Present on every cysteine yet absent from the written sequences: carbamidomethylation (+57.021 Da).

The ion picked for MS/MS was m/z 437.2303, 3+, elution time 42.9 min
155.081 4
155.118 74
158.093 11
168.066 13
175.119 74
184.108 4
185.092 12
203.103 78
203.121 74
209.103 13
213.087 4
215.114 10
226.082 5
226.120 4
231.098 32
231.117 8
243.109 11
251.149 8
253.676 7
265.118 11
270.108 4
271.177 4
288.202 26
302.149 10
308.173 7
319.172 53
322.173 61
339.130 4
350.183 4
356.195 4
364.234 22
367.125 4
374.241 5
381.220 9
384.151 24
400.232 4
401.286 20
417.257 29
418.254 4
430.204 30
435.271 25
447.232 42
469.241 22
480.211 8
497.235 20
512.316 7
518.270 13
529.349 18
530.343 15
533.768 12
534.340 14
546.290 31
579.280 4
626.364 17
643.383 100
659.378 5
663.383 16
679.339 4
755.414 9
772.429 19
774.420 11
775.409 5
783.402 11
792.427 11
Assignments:
  175.119 y1
  319.172 y3
  447.232 y4
  430.204 y4-17
  417.257 b4-18
  435.271 b4
  364.234 b3
  663.383 b6
  534.340 b5
  518.270 y5
  158.093 y1-17
  792.427 b7
  774.420 b7-18
  215.114 y4-18(2+)
  302.149 y3-17
  308.173 int(HAV)
Call: IIHAVEEAQGSR
Match confidence: probable, 90%
Mods: none
Elemental formula: C55H92N18O19
Calculated mass: 1308.6786 Da
Precursor mass error: -7.3 ppm
Bond coverage: 8 of 11
Neutral mass: 1308.669 Da

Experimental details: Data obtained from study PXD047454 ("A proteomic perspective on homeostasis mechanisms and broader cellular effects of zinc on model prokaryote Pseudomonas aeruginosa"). The biological source of the sample is Pseudomonas aeruginosa PAO1. The digestion used trypsin. These spectra were measured on Q Exactive.